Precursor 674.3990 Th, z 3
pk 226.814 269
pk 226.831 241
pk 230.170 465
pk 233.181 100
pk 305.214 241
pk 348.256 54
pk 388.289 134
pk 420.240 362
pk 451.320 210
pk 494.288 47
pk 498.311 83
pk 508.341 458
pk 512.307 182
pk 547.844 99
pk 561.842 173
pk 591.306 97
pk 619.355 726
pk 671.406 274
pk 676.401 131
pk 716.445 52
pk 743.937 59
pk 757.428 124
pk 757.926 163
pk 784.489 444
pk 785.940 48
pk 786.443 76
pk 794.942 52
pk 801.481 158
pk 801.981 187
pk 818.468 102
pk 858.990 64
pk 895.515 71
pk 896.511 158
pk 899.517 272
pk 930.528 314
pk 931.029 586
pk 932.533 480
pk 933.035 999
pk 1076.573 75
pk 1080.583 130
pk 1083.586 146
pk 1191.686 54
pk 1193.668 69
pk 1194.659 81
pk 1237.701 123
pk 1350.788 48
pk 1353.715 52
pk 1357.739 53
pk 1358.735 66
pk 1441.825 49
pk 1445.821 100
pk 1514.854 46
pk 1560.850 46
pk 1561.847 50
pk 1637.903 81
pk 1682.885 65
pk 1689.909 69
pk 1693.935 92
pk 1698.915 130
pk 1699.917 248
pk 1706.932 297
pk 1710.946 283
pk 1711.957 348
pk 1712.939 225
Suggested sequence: [TMTpro]-DGNK[TMTpro]VDLYGK[TMTpro] (0.99)
Monoisotopic mass: 2020.1775 Da | Error: -1.1 ppm | Intensity explained: 37% | Cleavages seen: 8 of 9 | Order taken from the database: G2-N3
What each peak is:
m/z 305.21: cleaved tag
m/z 420.24: b1
m/z 451.32: y1
m/z 508.34: y2
m/z 512.31: b4^2+
m/z 561.84: b5^2+
m/z 591.31: b3
m/z 619.36: b6^2+
m/z 671.41: y3
m/z 757.43: b8^2+
m/z 757.93: b8^2+ iso1
m/z 784.49: y4
m/z 785.94: b9^2+
m/z 786.44: b9^2+ iso1
m/z 801.48: y9^2+
m/z 801.98: y9^2+ iso1
m/z 899.52: y5
m/z 1237.70: b6
m/z 1350.79: b7

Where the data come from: The proteins underwent trypsin digestion. Mass spectrometer: Orbitrap Fusion Lumos.